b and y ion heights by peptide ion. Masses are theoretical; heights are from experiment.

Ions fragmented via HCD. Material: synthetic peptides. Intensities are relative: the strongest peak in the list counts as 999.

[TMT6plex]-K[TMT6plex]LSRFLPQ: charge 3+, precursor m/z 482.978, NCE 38
147.076   270 "y1", 244.129   999 "y2", 294.218   90 "b1^2", 350.760   80 "b2^2",
357.213   30 "y3", 394.276   100 "b3^2", 472.326   180 "b4^2", 545.860   110 "b5^2",
587.428   10 "b1", 602.403   90 "b6^2", 747.415   30 "y6", 860.499   60 "y7"

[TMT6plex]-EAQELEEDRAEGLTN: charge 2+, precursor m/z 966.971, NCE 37
133.061   100 "y1", 234.108   250 "y2", 347.193   10 "y3", 359.213   999 "b1",
430.250   539 "b2", 533.257   10 "y5", 558.308   539 "b3", 665.328   310 "b9^2",
687.351   839 "b4", 700.846   80 "b10^2", 760.395   539 "y7", 765.368   460 "b11^2",
793.878   250 "b12^2", 800.435   509 "b5", 850.420   220 "b13^2", 875.422   220 "y8",
900.944   260 "b14^2", 929.478   569 "b6", 1004.464   160 "y9", 1058.520   280 "b7",
1133.507   90 "y10", 1173.547   430 "b8", 1246.591   190 "y11", 1375.634   110 "y12",
1503.692   70 "y13", 1574.729   210 "y14", 1586.750   10 "b12"

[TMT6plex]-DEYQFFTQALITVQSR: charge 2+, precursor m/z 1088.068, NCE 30
175.119   340 "y1", 262.151   180 "y2", 345.197   629 "b1", 390.210   450 "y3",
474.240   939 "b2", 489.278   270 "y4", 590.326   859 "y5", 637.303   639 "b3",
703.410   450 "y6", 765.362   999 "b4", 816.494   270 "y7", 887.531   300 "y8",
912.430   849 "b5", 1015.589   360 "y9", 1059.499   579 "b6", 1116.637   689 "y10",
1160.546   260 "b7", 1263.706   629 "y11", 1288.605   200 "b8", 1359.642   350 "b9",
1410.774   569 "y12", 1472.726   340 "b10", 1538.833   350 "y13", 1585.810   280 "b11",
1701.896   220 "y14", 1830.938   150 "y15"

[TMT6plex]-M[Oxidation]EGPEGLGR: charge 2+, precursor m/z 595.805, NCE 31
175.119   380 "y1", 232.140   80 "y2", 345.224   40 "y3", 377.206   200 "b1",
402.246   999 "y4", 506.248   370 "b2", 628.341   130 "y6", 660.322   20 "b4",
685.363   739 "y7", 789.365   380 "b5", 814.405   330 "y8", 846.386   240 "b6",
959.471   170 "b7", 1016.492   130 "b8"

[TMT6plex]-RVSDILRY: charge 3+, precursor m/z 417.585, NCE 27
182.081   70 "y1", 193.639   80 "b1^2", 286.690   20 "b3^2", 338.182   70 "y2",
344.203   999 "b4^2", 400.745   290 "b5^2", 451.266   370 "y3", 457.287   230 "b6^2",
564.350   669 "y4", 679.377   190 "y5", 766.409   150 "y6", 800.483   30 "b5",
865.478   50 "y7"

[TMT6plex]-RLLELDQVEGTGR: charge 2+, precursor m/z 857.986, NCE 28
175.119   260 "y1", 232.140   50 "y2", 333.188   30 "y3", 386.271   220 "b1",
390.210   509 "y4", 485.300   320 "b6^2", 499.355   30 "b2", 519.252   60 "y5",
549.329   170 "b7^2", 598.864   60 "b8^2", 612.439   40 "b3", 618.321   40 "y6",
663.385   140 "b9^2", 691.896   50 "b10^2", 741.482   200 "b4", 746.379   919 "y7",
854.566   60 "b5", 861.406   70 "y8", 969.593   999 "b6", 974.490   220 "y9",
1097.652   110 "b7", 1103.533   90 "y10", 1196.720   50 "b8", 1216.617   130 "y11",
1325.763   260 "b9", 1329.701   310 "y12", 1382.784   50 "b10"

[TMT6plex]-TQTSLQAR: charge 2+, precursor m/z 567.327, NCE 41
175.119   999 "y1", 246.156   170 "y2", 331.218   350 "b1", 459.276   270 "b2",
487.299   70 "y4", 560.324   410 "b3", 574.331   190 "y5", 647.356   999 "b4",
675.378   230 "y6", 760.440   519 "b5", 803.437   400 "y7", 888.499   400 "b6"